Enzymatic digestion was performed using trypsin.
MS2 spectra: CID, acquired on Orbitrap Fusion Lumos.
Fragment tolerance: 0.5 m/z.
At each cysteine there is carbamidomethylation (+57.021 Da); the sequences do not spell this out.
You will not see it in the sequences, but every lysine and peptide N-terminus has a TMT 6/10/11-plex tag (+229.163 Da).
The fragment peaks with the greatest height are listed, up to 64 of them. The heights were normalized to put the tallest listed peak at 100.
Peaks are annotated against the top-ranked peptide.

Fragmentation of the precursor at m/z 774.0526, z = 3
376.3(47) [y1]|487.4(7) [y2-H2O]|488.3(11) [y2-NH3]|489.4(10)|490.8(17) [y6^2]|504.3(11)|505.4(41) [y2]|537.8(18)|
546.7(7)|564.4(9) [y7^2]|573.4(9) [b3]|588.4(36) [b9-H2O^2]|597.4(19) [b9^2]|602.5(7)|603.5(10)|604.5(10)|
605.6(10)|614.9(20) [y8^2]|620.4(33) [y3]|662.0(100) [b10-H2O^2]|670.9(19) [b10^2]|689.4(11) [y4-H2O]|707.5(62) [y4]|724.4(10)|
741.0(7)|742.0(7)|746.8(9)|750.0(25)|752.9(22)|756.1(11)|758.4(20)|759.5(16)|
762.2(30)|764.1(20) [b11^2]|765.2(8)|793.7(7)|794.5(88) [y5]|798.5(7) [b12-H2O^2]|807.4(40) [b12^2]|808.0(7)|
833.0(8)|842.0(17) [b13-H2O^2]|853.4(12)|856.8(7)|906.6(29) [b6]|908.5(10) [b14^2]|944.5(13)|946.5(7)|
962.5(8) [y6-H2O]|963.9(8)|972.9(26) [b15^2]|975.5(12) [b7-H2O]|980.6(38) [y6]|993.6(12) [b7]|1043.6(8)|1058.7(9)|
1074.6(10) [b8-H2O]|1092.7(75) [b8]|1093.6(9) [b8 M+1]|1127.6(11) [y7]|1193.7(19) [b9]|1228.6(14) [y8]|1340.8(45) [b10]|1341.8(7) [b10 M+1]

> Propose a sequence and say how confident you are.
TLEGEFSVTM[Oxidation]WSSDEK, 99%

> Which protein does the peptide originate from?
Transcriptional repressor protein YY1 (YY1, P25490), residues 214 to 229.